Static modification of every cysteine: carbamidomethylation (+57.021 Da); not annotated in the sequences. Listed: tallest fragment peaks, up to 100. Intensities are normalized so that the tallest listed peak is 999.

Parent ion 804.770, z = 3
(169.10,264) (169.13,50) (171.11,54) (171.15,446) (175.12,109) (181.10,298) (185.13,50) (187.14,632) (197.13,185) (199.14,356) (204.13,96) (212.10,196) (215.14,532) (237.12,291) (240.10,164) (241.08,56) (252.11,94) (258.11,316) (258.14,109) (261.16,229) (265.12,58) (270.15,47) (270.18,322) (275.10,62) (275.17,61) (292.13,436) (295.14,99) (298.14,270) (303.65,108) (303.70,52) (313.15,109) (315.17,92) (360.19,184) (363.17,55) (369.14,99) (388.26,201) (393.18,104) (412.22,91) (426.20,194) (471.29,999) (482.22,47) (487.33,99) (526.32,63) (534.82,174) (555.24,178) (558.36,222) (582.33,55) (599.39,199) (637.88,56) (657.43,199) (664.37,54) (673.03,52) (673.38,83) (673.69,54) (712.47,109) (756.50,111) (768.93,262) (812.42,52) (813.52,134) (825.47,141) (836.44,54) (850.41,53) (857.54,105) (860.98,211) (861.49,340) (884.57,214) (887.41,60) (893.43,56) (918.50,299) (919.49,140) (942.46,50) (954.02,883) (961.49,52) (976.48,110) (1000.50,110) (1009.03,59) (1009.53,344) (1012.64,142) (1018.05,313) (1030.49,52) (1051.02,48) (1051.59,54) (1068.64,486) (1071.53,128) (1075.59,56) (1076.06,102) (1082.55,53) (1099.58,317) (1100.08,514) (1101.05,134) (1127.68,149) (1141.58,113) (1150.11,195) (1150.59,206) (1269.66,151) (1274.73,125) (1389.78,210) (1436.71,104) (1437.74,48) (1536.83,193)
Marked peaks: none made
Assignment: unknown
Observed mass: 2411.288 Da

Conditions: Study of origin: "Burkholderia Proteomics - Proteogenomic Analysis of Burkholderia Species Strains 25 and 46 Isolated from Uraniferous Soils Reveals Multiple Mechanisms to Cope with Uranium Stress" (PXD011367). The origin of the sample is Burkholderia sp. H5.7(2011). The sample: strain: SRS-46; genome: SAMN08567954; material: cells; treatment: uranyl nitrate; dose: 1000 µM uranium; time: 1 day; medium: 4 M medium with 0.04% yeast extract. Digestion was done with trypsin. The mass spectrometer used for acquisition was Q Exactive.